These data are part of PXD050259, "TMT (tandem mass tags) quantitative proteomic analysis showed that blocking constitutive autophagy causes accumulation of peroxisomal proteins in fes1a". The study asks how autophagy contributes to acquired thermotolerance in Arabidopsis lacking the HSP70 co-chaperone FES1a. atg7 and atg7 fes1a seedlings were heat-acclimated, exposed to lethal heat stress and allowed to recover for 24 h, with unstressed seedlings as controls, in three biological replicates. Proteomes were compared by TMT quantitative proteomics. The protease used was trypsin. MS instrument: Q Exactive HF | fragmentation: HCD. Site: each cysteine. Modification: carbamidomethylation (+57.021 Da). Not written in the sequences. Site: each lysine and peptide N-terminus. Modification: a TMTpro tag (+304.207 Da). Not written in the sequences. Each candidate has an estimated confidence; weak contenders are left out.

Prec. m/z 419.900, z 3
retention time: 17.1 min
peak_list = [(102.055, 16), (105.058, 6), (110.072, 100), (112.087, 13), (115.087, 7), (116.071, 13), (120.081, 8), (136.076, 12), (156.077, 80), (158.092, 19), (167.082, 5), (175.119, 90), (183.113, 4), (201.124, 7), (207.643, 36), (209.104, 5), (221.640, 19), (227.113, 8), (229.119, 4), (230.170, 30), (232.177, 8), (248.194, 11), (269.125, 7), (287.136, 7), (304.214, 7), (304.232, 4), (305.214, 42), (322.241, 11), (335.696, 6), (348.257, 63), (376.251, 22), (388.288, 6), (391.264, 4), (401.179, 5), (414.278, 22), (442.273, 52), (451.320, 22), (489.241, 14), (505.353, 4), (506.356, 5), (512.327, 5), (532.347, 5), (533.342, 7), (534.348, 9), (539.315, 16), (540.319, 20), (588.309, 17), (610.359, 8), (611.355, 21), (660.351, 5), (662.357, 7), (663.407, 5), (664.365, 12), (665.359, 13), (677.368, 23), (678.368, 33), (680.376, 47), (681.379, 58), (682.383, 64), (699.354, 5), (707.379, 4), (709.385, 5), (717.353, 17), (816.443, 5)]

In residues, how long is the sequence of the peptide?
The peptide has 8 residues.

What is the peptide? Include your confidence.
HVEVANER
Estimated probability: 0.99

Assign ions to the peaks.
175.119,y1
489.241,y4
588.309,y5
717.353,y6
442.273,b1
221.640,b1++
335.696,b3++
158.092,y1-NH3
287.136,y2-NH3
401.179,y3-NH3
414.278,a1
102.055,immonium E
110.072,immonium H
112.087,immonium R-NH3
305.214,cleaved tag